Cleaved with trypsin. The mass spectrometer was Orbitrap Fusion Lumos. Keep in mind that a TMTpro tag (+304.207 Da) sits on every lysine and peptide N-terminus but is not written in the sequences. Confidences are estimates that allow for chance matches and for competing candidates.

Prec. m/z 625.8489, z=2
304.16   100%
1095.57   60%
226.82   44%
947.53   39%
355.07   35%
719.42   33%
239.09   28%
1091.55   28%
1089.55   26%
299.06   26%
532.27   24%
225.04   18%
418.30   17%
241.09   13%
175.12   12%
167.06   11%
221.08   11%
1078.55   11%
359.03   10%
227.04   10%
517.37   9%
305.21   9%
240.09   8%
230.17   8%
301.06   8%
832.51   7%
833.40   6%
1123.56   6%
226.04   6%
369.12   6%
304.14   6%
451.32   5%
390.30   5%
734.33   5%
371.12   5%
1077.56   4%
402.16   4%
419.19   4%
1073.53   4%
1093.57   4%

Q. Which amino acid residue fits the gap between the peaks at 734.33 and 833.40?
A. The spacing of 99.07 matches valine (V), whose residue mass is 99.07.

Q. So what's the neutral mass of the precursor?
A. Multiplying (m/z − 1.00728) by 2 gives a neutral mass of 1249.683 Da.

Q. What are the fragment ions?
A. {"175.12": "y1", "304.16": "y2", "305.21": "intact tag", "390.30": "a1", "402.16": "y3-NH3", "418.30": "b1", "419.19": "y3", "517.37": "b2", "532.27": "y4", "719.42": "b4", "734.33": "y6", "832.51": "b5", "833.40": "y7", "947.53": "b6"}

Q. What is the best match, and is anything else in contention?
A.
  LVSN(deam)IDER - confident

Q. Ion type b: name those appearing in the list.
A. b1, b2, b4, b5 and b6.

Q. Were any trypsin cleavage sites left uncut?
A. No missed cleavages.

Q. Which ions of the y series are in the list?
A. y1, y2, y3, y4, y6 and y7.

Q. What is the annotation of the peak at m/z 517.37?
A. Assignment for m/z 517.37: b2, i.e. the first 2 residues (LV), charge 1+.